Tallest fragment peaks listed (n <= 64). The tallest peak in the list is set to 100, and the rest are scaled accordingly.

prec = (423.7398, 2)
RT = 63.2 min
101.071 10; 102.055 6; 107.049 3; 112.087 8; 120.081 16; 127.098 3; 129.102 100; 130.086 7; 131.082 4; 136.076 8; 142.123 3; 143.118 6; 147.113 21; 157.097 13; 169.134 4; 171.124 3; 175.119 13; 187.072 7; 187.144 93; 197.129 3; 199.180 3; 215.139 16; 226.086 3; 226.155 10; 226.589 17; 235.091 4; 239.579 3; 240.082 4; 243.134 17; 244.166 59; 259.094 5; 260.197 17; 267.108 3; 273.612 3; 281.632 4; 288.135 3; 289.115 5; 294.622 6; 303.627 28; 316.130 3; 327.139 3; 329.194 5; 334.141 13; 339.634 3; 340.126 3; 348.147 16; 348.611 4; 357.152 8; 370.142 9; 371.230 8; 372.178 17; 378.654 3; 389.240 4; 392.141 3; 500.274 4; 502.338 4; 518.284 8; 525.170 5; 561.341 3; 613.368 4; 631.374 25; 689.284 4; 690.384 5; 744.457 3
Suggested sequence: GVEGFIPK, probability 90%
Elemental formula: C40H63N9O11
Mass error: +0.4 ppm
Matched intensity: 36%
Precursor neutral mass: 845.465 Da
Order not shown by the fragments: G1-V2, G4-I6
Fragment annotation: [(102.055, "imm(E)"), (120.081, "imm(F)"), (129.102, "a2"), (130.086, "y1-NH3"), (147.113, "y1"), (157.097, "b2"), (226.155, "y2-H2O"), (244.166, "y2"), (316.130, "EGF-H2O internal"), (334.141, "EGF internal"), (561.341, "y5"), (690.384, "y6")]

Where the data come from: Sample origin: Homo sapiens. Lysates click-reacted with TAMRA-biotin azide, streptavidin agarose enrichment, on-bead reduction, alkylation and trypsin digestion; nanoLC (50 cm PepMap, 155-min ACN gradient) on Orbitrap Fusion Lumos; Sequest HT search in Proteome Discoverer 2.2. The proteins underwent trypsin digestion. Spectra were recorded on Orbitrap Fusion Lumos using HCD fragmentation.